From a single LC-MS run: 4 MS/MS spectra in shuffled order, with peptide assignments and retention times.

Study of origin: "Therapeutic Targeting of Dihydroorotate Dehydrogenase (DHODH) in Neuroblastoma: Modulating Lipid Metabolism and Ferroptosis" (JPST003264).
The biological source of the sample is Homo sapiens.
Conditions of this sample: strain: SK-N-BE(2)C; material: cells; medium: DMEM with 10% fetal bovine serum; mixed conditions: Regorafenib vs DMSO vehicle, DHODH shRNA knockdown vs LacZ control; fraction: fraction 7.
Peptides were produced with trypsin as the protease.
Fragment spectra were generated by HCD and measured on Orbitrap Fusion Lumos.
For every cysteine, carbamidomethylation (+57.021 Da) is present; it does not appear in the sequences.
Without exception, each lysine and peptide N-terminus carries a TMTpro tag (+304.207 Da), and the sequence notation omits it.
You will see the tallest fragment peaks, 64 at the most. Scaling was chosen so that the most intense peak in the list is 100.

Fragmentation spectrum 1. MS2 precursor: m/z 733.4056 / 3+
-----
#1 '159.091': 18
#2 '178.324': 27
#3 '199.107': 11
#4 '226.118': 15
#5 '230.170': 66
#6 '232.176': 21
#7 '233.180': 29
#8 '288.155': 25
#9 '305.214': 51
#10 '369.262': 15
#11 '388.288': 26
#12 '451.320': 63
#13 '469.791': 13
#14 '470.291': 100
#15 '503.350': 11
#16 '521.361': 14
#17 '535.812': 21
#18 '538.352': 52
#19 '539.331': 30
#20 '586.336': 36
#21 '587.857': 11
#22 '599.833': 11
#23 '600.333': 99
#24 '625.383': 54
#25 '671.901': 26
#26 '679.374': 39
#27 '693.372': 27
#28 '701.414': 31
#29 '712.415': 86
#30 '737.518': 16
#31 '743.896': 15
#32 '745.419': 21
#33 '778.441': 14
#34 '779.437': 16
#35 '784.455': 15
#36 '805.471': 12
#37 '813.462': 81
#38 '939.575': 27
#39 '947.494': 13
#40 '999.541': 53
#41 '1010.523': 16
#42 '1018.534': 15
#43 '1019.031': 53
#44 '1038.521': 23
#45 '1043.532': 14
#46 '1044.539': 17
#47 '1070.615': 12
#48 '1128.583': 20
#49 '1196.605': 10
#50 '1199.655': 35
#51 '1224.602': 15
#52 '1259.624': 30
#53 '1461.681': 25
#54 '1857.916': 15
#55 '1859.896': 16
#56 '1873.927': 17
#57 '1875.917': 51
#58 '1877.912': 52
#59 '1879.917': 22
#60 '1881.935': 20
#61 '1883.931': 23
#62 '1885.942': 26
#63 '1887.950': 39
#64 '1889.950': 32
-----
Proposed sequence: KSDMEWTSSSK (probable)
Fragment annotation:
-----
#1 '159.091': 18 [Imm-W]
#2 '178.324': 27 [n/a]
#3 '199.107': 11 [n/a]
#4 '226.118': 15 [n/a]
#5 '230.170': 66 [n/a]
#6 '232.176': 21 [n/a]
#7 '233.180': 29 [n/a]
#8 '288.155': 25 [n/a]
#9 '305.214': 51 [cleaved tag]
#10 '369.262': 15 [b1++]
#11 '388.288': 26 [n/a]
#12 '451.320': 63 [y1+]
#13 '469.791': 13 [n/a]
#14 '470.291': 100 [b3++]
#15 '503.350': 11 [n/a]
#16 '521.361': 14 [n/a]
#17 '535.812': 21 [b4++]
#18 '538.352': 52 [y2+]
#19 '539.331': 30 [n/a]
#20 '586.336': 36 [n/a]
#21 '587.857': 11 [n/a]
#22 '599.833': 11 [n/a]
#23 '600.333': 99 [b5++]
#24 '625.383': 54 [y3+]
#25 '671.901': 26 [n/a]
#26 '679.374': 39 [n/a]
#27 '693.372': 27 [b6++]
#28 '701.414': 31 [n/a]
#29 '712.415': 86 [y4+]
#30 '737.518': 16 [b1+]
#31 '743.896': 15 [b7++]
#32 '745.419': 21 [n/a]
#33 '778.441': 14 [n/a]
#34 '779.437': 16 [n/a]
#35 '784.455': 15 [n/a]
#36 '805.471': 12 [n/a]
#37 '813.462': 81 [y5+]
#38 '939.575': 27 [b3+]
#39 '947.494': 13 [n/a]
#40 '999.541': 53 [y6+]
#41 '1010.523': 16 [n/a]
#42 '1018.534': 15 [n/a]
#43 '1019.031': 53 [n/a]
#44 '1038.521': 23 [n/a]
#45 '1043.532': 14 [n/a]
#46 '1044.539': 17 [n/a]
#47 '1070.615': 12 [b4+]
#48 '1128.583': 20 [y7+]
#49 '1196.605': 10 [n/a]
#50 '1199.655': 35 [b5+]
#51 '1224.602': 15 [n/a]
#52 '1259.624': 30 [y8+]
#53 '1461.681': 25 [y10+]
#54 '1857.916': 15 [n/a]
#55 '1859.896': 16 [n/a]
#56 '1873.927': 17 [n/a]
#57 '1875.917': 51 [n/a]
#58 '1877.912': 52 [n/a]
#59 '1879.917': 22 [n/a]
#60 '1881.935': 20 [n/a]
#61 '1883.931': 23 [n/a]
#62 '1885.942': 26 [n/a]
#63 '1887.950': 39 [n/a]
#64 '1889.950': 32 [n/a]
-----
RT: 43.8 min

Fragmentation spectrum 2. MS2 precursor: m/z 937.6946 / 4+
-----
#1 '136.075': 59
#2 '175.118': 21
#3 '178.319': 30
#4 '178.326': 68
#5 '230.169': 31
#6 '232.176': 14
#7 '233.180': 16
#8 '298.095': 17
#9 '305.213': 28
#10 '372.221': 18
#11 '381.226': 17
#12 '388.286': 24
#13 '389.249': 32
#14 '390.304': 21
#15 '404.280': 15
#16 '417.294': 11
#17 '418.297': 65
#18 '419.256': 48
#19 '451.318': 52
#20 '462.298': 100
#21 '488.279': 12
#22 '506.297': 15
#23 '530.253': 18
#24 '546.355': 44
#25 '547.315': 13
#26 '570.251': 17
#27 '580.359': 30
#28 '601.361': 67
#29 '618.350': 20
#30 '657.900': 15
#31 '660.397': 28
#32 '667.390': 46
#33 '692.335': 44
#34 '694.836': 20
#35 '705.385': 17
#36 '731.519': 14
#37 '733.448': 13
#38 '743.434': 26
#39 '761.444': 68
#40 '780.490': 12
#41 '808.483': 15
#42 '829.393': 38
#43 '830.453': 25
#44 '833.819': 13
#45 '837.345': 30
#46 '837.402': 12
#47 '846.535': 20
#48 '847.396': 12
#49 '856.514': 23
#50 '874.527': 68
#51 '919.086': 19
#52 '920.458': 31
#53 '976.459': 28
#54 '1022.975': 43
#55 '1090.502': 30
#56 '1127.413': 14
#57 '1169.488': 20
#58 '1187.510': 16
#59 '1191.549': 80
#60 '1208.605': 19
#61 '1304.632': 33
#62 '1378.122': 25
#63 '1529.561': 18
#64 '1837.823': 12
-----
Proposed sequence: IQNTLHCCGVTDYRDWTDTNYYSEK (secure)
Fragment annotation:
-----
#1 '136.075': 59 [Imm-Y]
#2 '175.118': 21 [n/a]
#3 '178.319': 30 [n/a]
#4 '178.326': 68 [n/a]
#5 '230.169': 31 [n/a]
#6 '232.176': 14 [n/a]
#7 '233.180': 16 [n/a]
#8 '298.095': 17 [n/a]
#9 '305.213': 28 [cleaved tag]
#10 '372.221': 18 [n/a]
#11 '381.226': 17 [n/a]
#12 '388.286': 24 [n/a]
#13 '389.249': 32 [n/a]
#14 '390.304': 21 [a1+]
#15 '404.280': 15 [n/a]
#16 '417.294': 11 [n/a]
#17 '418.297': 65 [b1+]
#18 '419.256': 48 [n/a]
#19 '451.318': 52 [y1+]
#20 '462.298': 100 [n/a]
#21 '488.279': 12 [n/a]
#22 '506.297': 15 [b6++]
#23 '530.253': 18 [n/a]
#24 '546.355': 44 [b2+]
#25 '547.315': 13 [n/a]
#26 '570.251': 17 [n/a]
#27 '580.359': 30 [y2+]
#28 '601.361': 67 [n/a]
#29 '618.350': 20 [n/a]
#30 '657.900': 15 [n/a]
#31 '660.397': 28 [b3+]
#32 '667.390': 46 [y3+]
#33 '692.335': 44 [n/a]
#34 '694.836': 20 [b9++]
#35 '705.385': 17 [n/a]
#36 '731.519': 14 [n/a]
#37 '733.448': 13 [a4+]
#38 '743.434': 26 [b4-H2O+]
#39 '761.444': 68 [b4+]
#40 '780.490': 12 [n/a]
#41 '808.483': 15 [n/a]
#42 '829.393': 38 [n/a]
#43 '830.453': 25 [y4+]
#44 '833.819': 13 [n/a]
#45 '837.345': 30 [n/a]
#46 '837.402': 12 [n/a]
#47 '846.535': 20 [a5+]
#48 '847.396': 12 [b18+++]
#49 '856.514': 23 [b5-H2O+]
#50 '874.527': 68 [b5+]
#51 '919.086': 19 [b20+++]
#52 '920.458': 31 [n/a]
#53 '976.459': 28 [n/a]
#54 '1022.975': 43 [y13++]
#55 '1090.502': 30 [n/a]
#56 '1127.413': 14 [n/a]
#57 '1169.488': 20 [n/a]
#58 '1187.510': 16 [n/a]
#59 '1191.549': 80 [n/a]
#60 '1208.605': 19 [y7+]
#61 '1304.632': 33 [n/a]
#62 '1378.122': 25 [b20++]
#63 '1529.561': 18 [n/a]
#64 '1837.823': 12 [n/a]
-----
RT: 54.7 min

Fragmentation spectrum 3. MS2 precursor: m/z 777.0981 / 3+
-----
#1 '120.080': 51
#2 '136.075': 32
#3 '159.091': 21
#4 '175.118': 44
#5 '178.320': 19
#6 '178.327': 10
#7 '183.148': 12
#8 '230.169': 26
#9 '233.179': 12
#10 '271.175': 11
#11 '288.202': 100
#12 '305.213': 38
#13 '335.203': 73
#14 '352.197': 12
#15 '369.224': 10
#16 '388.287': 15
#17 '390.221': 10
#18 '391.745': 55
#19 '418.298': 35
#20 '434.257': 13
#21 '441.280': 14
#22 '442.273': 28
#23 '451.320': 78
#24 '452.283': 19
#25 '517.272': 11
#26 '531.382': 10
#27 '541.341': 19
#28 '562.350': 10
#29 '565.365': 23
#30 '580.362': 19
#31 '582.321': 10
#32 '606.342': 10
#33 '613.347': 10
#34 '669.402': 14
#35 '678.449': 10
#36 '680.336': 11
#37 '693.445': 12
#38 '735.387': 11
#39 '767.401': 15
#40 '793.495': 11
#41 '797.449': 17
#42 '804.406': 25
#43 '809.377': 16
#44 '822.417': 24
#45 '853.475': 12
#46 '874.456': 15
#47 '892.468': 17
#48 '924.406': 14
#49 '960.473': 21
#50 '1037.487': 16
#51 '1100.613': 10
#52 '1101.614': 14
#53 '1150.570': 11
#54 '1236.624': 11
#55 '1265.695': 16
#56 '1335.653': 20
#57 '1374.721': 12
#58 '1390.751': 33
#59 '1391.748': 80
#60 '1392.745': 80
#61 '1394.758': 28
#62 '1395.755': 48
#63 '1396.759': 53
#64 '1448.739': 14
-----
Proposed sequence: HVQLVLGQLIDENYLDR (secure)
Fragment annotation:
-----
#1 '120.080': 51 [n/a]
#2 '136.075': 32 [Imm-Y]
#3 '159.091': 21 [n/a]
#4 '175.118': 44 [y1+]
#5 '178.320': 19 [n/a]
#6 '178.327': 10 [n/a]
#7 '183.148': 12 [n/a]
#8 '230.169': 26 [n/a]
#9 '233.179': 12 [n/a]
#10 '271.175': 11 [b2++]
#11 '288.202': 100 [n/a]
#12 '305.213': 38 [cleaved tag]
#13 '335.203': 73 [b3++]
#14 '352.197': 12 [n/a]
#15 '369.224': 10 [n/a]
#16 '388.287': 15 [n/a]
#17 '390.221': 10 [n/a]
#18 '391.745': 55 [b4++]
#19 '418.298': 35 [n/a]
#20 '434.257': 13 [n/a]
#21 '441.280': 14 [b5++]
#22 '442.273': 28 [b1+]
#23 '451.320': 78 [n/a]
#24 '452.283': 19 [n/a]
#25 '517.272': 11 [n/a]
#26 '531.382': 10 [n/a]
#27 '541.341': 19 [b2+]
#28 '562.350': 10 [n/a]
#29 '565.365': 23 [n/a]
#30 '580.362': 19 [n/a]
#31 '582.321': 10 [n/a]
#32 '606.342': 10 [n/a]
#33 '613.347': 10 [n/a]
#34 '669.402': 14 [b3+]
#35 '678.449': 10 [n/a]
#36 '680.336': 11 [y5+]
#37 '693.445': 12 [n/a]
#38 '735.387': 11 [n/a]
#39 '767.401': 15 [n/a]
#40 '793.495': 11 [n/a]
#41 '797.449': 17 [n/a]
#42 '804.406': 25 [n/a]
#43 '809.377': 16 [y6+]
#44 '822.417': 24 [n/a]
#45 '853.475': 12 [n/a]
#46 '874.456': 15 [n/a]
#47 '892.468': 17 [n/a]
#48 '924.406': 14 [y7+]
#49 '960.473': 21 [n/a]
#50 '1037.487': 16 [y8+]
#51 '1100.613': 10 [n/a]
#52 '1101.614': 14 [n/a]
#53 '1150.570': 11 [y9+]
#54 '1236.624': 11 [n/a]
#55 '1265.695': 16 [n/a]
#56 '1335.653': 20 [y11+]
#57 '1374.721': 12 [n/a]
#58 '1390.751': 33 [n/a]
#59 '1391.748': 80 [n/a]
#60 '1392.745': 80 [n/a]
#61 '1394.758': 28 [n/a]
#62 '1395.755': 48 [n/a]
#63 '1396.759': 53 [n/a]
#64 '1448.739': 14 [y12+]
-----
RT: 62.1 min

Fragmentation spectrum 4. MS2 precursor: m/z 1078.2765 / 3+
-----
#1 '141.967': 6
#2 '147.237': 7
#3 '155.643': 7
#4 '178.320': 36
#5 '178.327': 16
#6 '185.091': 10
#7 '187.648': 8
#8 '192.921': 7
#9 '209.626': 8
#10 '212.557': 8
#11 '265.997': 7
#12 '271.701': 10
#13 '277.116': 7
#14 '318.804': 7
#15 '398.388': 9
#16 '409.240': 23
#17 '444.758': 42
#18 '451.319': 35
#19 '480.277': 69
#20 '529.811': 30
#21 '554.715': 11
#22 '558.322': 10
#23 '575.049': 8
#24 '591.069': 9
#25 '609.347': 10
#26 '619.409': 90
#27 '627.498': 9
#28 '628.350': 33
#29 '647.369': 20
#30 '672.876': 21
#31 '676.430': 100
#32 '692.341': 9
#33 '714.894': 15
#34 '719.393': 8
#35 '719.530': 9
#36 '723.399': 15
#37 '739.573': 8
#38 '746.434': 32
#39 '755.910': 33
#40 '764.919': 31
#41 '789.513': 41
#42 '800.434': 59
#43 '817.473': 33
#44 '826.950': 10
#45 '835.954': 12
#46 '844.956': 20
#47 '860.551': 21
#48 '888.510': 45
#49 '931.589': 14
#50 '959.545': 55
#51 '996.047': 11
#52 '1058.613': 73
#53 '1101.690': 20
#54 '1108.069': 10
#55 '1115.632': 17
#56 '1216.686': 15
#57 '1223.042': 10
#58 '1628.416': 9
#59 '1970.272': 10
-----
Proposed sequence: AAEAVAAAVGTGATTAAVMAAAGIAAIGPAK (secure)
Fragment annotation:
-----
#1 '141.967': 6 [n/a]
#2 '147.237': 7 [n/a]
#3 '155.643': 7 [n/a]
#4 '178.320': 36 [n/a]
#5 '178.327': 16 [n/a]
#6 '185.091': 10 [n/a]
#7 '187.648': 8 [n/a]
#8 '192.921': 7 [n/a]
#9 '209.626': 8 [n/a]
#10 '212.557': 8 [n/a]
#11 '265.997': 7 [n/a]
#12 '271.701': 10 [n/a]
#13 '277.116': 7 [n/a]
#14 '318.804': 7 [n/a]
#15 '398.388': 9 [n/a]
#16 '409.240': 23 [n/a]
#17 '444.758': 42 [n/a]
#18 '451.319': 35 [y1+]
#19 '480.277': 69 [n/a]
#20 '529.811': 30 [n/a]
#21 '554.715': 11 [n/a]
#22 '558.322': 10 [b3-H2O+]
#23 '575.049': 8 [n/a]
#24 '591.069': 9 [n/a]
#25 '609.347': 10 [n/a]
#26 '619.409': 90 [y3+]
#27 '627.498': 9 [n/a]
#28 '628.350': 33 [n/a]
#29 '647.369': 20 [b4+]
#30 '672.876': 21 [n/a]
#31 '676.430': 100 [y4+]
#32 '692.341': 9 [n/a]
#33 '714.894': 15 [n/a]
#34 '719.393': 8 [n/a]
#35 '719.530': 9 [n/a]
#36 '723.399': 15 [n/a]
#37 '739.573': 8 [n/a]
#38 '746.434': 32 [b5+]
#39 '755.910': 33 [n/a]
#40 '764.919': 31 [n/a]
#41 '789.513': 41 [y5+]
#42 '800.434': 59 [n/a]
#43 '817.473': 33 [b6+]
#44 '826.950': 10 [n/a]
#45 '835.954': 12 [n/a]
#46 '844.956': 20 [n/a]
#47 '860.551': 21 [y6+]
#48 '888.510': 45 [b7+]
#49 '931.589': 14 [y7+]
#50 '959.545': 55 [b8+]
#51 '996.047': 11 [n/a]
#52 '1058.613': 73 [b9+]
#53 '1101.690': 20 [y9+]
#54 '1108.069': 10 [n/a]
#55 '1115.632': 17 [b10+]
#56 '1216.686': 15 [b11+]
#57 '1223.042': 10 [n/a]
#58 '1628.416': 9 [n/a]
#59 '1970.272': 10 [n/a]
-----
RT: 68.2 min